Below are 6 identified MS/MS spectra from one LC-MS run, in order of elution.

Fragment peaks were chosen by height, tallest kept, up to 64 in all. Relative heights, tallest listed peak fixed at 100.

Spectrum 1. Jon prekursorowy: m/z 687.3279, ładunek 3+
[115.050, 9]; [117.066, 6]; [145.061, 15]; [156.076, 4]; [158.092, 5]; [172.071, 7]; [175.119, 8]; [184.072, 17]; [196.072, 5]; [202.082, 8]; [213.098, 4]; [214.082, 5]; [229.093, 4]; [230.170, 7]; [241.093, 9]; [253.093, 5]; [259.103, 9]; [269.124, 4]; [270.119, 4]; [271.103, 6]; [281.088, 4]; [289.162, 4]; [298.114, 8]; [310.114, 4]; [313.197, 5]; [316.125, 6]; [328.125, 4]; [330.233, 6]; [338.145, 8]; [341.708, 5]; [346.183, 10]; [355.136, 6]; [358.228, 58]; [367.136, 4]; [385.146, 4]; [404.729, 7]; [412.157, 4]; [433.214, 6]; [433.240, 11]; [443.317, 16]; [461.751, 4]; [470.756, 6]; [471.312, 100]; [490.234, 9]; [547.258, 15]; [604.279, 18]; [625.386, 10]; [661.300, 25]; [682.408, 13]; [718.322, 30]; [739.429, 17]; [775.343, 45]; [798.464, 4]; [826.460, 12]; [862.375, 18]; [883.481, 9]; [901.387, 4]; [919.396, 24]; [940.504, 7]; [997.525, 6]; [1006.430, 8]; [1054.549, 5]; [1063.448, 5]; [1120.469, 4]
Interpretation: [TMT6plex]-QIPGGGSGGGGSGSGGGGGGSGGGR (0.99)
Fragment matches: y1 175.119, y3 289.162, y4 346.183, y5 433.214, y6 490.234, y7 547.258, y8 604.279, y9 661.300, y10 718.322, y11 775.343, y12 862.375, y13 919.396, y14 1006.430, y15 1063.448, y16 1120.469, b1 358.228, b2 471.312, b4 625.386, b5 682.408, b6 739.429, b7 826.460, b8 883.481, b9 940.504, b10 997.525, b11 1054.549, y1-NH3 158.092, y13-H2O 901.387, a1 330.233, a2 443.317, a7 798.464, GG internal 115.050, GS-CO internal 117.066, GS internal 145.061, GGG internal 172.071, GGS-H2O internal 184.072, GGS internal 202.082, GGGG internal 229.093, GGGS internal 259.103, PGGG internal 269.124, whole tag 230.170

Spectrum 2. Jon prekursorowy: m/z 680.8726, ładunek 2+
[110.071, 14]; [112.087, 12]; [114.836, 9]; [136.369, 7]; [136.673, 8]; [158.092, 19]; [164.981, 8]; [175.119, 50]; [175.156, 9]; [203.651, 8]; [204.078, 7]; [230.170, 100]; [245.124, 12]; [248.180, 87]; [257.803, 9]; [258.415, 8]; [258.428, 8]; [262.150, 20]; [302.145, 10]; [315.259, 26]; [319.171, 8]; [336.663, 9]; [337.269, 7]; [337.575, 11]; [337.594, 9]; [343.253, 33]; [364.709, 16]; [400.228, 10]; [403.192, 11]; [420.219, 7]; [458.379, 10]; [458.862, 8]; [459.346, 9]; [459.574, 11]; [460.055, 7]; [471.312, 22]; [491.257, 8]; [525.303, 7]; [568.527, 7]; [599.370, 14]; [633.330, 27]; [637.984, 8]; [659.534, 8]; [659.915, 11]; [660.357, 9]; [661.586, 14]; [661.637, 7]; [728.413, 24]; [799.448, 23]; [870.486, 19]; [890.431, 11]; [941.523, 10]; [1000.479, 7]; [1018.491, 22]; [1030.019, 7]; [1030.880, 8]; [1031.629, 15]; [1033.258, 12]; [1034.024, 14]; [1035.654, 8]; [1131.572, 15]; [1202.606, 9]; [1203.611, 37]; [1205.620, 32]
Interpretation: [TMT6plex]-LQQEAAATGSR (0.99)
Fragment matches: y1 175.119, y2 262.150, y3 319.171, y4 420.219, y5 491.257, y7 633.330, y9 890.431, y10 1018.491, b1 343.253, b2 471.312, b3 599.370, b4 728.413, b5 799.448, b6 870.486, b7 941.523, y1-NH3 158.092, y2-NH3 245.124, y3-NH3 302.145, y4-NH3 403.192, y10-H2O 1000.479, a1 315.259, R-NH3 immonium 112.087, whole tag 230.170

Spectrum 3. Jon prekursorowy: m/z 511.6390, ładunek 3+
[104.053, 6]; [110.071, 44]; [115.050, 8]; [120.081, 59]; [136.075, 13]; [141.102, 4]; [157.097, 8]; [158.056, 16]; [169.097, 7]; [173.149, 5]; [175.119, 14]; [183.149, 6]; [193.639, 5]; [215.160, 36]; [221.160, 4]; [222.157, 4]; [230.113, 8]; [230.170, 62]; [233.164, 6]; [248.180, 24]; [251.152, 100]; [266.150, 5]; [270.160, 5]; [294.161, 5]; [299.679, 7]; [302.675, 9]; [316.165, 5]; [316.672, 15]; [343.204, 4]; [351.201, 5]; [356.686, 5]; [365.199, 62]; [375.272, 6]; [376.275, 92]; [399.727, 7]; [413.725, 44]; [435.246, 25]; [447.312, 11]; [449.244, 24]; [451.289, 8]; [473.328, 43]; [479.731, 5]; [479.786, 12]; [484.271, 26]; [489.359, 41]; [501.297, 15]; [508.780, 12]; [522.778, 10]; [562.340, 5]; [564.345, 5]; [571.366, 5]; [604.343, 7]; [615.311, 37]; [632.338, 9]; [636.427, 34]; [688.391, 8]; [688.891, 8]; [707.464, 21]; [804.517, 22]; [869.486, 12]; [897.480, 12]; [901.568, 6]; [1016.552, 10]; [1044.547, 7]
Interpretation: [TMT6plex]-RDMPPAFIK[TMT6plex] (0.99)
Fragment matches: y1 376.275, y2 489.359, y3 636.427, y4 707.464, y5 804.517, y6 901.568, y6^2 451.289, b1^2 193.639, b2 501.297, b2^2 251.152, b3 632.338, b3^2 316.672, b4^2 365.199, b5^2 413.725, b6 897.480, b6^2 449.244, b7 1044.547, b7^2 522.778, b2-NH3 484.271, b3-NH3 615.311, b4-NH3^2 356.686, a3 604.343, a6 869.486, a7 1016.552, PA-CO internal 141.102, PA internal 169.097, PPA internal 266.150, PAF internal 316.165, M immonium 104.053, F immonium 120.081, whole tag 230.170

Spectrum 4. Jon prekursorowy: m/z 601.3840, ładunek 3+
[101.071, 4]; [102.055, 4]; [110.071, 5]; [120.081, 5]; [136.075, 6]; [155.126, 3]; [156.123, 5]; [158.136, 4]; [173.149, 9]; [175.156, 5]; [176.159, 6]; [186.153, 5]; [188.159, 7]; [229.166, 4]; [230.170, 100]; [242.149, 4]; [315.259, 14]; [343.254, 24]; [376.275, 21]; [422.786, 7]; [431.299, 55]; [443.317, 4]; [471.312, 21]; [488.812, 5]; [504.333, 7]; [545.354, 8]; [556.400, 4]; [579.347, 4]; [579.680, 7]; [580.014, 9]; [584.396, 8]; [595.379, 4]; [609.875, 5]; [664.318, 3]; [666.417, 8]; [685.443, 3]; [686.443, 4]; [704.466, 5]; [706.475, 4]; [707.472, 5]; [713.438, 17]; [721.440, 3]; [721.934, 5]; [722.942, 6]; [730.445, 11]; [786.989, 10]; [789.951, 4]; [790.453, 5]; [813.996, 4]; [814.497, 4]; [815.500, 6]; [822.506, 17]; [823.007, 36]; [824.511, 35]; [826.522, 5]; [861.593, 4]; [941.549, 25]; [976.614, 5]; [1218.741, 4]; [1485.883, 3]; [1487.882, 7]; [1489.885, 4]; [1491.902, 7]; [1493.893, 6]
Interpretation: [TMT6plex]-LQLEIDQK[TMT6plex]K[TMT6plex] (0.98)
Fragment matches: y1 376.275, y3 861.593, y3^2 431.299, y4 976.614, y4^2 488.812, y5^2 545.354, y6 1218.741, y6^2 609.875, y7^2 666.417, y8^2 730.445, b1 343.254, b2 471.312, b3 584.396, b4 713.438, b5 826.522, b6 941.549, y3-NH3^2 422.786, y8-H2O^2 721.440, y8-NH3^2 721.934, a1 315.259, a2 443.317, a3 556.400, a4 685.443, precursor-H2O^3 595.379, QL internal 242.149, Q immonium 101.071, E immonium 102.055, whole tag 230.170

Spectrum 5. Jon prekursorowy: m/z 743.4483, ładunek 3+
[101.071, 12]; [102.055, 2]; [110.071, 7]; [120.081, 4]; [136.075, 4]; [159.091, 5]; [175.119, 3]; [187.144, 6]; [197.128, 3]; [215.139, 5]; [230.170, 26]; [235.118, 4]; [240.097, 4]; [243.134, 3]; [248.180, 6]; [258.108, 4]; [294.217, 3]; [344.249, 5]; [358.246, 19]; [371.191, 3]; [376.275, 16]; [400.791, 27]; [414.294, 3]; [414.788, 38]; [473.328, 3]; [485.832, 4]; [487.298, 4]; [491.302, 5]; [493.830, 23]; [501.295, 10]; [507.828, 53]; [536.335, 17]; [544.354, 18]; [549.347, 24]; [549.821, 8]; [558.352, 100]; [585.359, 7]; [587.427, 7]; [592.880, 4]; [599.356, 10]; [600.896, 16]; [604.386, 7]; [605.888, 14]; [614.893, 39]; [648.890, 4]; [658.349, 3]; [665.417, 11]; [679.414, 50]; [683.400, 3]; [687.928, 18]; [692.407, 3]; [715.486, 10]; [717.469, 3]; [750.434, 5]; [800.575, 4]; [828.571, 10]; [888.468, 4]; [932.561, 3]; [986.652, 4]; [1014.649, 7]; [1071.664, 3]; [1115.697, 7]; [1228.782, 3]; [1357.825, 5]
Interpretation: [TMT6plex]-MK[TMT6plex]GPEPVVSQIIDK[TMT6plex] (0.90)
Fragment matches: y1 376.275, y2 491.302, y3 604.386, y4 717.469, y6 932.561, b5^2 501.295, b6^2 549.821, b7^2 599.356, b8^2 648.890, b9^2 692.407, b9-H2O^2 683.400, Q immonium 101.071, E immonium 102.055, whole tag 230.170

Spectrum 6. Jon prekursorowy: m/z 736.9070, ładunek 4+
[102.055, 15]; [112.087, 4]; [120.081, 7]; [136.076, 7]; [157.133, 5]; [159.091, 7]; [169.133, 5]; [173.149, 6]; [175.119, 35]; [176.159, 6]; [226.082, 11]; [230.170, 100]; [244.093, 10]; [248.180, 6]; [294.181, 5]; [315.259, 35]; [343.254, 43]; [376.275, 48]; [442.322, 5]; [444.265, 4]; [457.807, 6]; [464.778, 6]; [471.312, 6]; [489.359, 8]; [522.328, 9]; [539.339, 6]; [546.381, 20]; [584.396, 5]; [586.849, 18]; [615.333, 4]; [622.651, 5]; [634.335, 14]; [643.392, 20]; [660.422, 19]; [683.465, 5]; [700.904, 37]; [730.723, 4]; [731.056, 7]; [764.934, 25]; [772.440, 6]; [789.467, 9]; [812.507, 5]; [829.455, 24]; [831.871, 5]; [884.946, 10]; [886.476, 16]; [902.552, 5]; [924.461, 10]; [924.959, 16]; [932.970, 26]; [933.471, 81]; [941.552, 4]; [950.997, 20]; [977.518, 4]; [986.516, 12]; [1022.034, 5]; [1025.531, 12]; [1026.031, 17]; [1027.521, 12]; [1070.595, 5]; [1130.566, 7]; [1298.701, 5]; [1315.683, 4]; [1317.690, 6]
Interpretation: [TMT6plex]-VDK[TMT6plex]IEELDQENEAALENGIK[TMT6plex] (0.99)
Fragment matches: y1 376.275, y2 489.359, y3 546.381, y4 660.422, y5 789.467, y6 902.552, b2 444.265, b4^2 457.807, b5^2 522.328, b6^2 586.849, b7^2 643.392, b8^2 700.904, b9^2 764.934, b10^2 829.455, b11^2 886.476, b12^2 950.997, b13^2 986.516, b14^2 1022.034, y5-NH3 772.440, b13-H2O^2 977.518, E immonium 102.055, whole tag 230.170

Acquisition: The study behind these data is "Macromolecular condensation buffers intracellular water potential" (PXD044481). Organism: Mus musculus. Recorded for this sample: material: primary lung fibroblasts; tmt channels: control, hypoosmotic, hyperosmotic, low temperature, high temperature (duplicates) mixed in one run. The protease here was trypsin. Spectra were recorded on Q Exactive using HCD fragmentation.